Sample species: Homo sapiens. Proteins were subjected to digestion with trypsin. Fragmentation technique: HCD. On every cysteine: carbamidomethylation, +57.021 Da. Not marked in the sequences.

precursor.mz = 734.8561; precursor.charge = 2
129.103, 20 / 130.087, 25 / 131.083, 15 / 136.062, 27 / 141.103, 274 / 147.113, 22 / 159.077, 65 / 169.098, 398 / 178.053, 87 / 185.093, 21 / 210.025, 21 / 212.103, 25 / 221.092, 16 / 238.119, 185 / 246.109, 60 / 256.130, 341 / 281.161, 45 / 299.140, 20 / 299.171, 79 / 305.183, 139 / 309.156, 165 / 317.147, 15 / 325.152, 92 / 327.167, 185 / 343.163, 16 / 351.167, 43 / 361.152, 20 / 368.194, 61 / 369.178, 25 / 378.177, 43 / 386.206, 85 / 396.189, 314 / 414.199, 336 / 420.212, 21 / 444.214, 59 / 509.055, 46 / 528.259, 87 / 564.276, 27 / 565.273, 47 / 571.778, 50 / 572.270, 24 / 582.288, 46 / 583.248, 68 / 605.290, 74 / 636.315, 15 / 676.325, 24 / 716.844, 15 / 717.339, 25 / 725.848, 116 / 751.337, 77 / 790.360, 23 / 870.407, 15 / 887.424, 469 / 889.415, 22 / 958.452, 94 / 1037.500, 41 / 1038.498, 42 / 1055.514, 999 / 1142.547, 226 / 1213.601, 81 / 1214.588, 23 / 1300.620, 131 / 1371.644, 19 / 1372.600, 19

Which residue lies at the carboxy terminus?
K, that is, lysine.

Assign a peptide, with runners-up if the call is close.
PASASPAPNANADGTK
Confidence in the match: 99%
Other contenders: none

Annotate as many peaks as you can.
129.103 y1-H2O, 130.087 y1-NH3, 131.083 int. AS-CO, 141.103 a2, 147.113 y1, 159.077 int. AS, 169.098 b2, 185.093 int. SP, 212.103 int. PN, 238.119 b3-H2O, 246.109 int. SAS, 256.130 b3, 299.171 a4, 305.183 y3, 309.156 b4-H2O, 317.147 int. ASAS, 327.167 b4, 343.163 int. SASP, 386.206 a5, 396.189 b5-H2O, 414.199 b5, 420.212 y4, 444.214 y9^2, 528.259 y11^2, 564.276 b7-H2O, 565.273 int. PAPNAN, 571.778 y12^2, 582.288 b7, 583.248 int. PNANAD, 605.290 y6, 676.325 y7, 725.848 parent-H2O^2, 790.360 y8, 870.407 y9-NH3, 887.424 y9, 958.452 y10, 1037.500 y11-H2O, 1038.498 y11-NH3, 1055.514 y11, 1142.547 y12, 1300.620 y14, 1371.644 y15

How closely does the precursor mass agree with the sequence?
The deviation from the calculated m/z of 734.8550 is +1.5 ppm.

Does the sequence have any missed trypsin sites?
No missed cleavages.